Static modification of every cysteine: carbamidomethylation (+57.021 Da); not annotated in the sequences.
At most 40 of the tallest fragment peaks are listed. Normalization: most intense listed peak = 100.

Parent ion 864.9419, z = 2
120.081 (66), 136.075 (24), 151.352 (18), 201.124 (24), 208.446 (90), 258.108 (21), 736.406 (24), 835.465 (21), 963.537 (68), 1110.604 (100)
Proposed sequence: QEFDVFGAVPFFAVR (90%)
Modified residues: none | Molecular formula: C84H117N19O21 | Monoisotopic mass: 1727.8671 Da | Error: +1.2 ppm | Explained intensity: 61% | Bond coverage: 4 of 14 | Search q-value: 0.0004 | Taxon: Homo sapiens | Measured neutral mass: 1727.869 Da | Order not shown by the fragments: Q1-E2, F3-V5, G7-V9, P10-R15
Fragment ions: imm. F = 120.081, b2 = 258.108, y6 = 736.406, y9 = 963.537, y10 = 1110.604

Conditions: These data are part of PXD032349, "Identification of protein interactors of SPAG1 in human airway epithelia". Sample origin: Homo sapiens. enzyme=trypsin. Instrument: Q Exactive HF (fragmentation by HCD).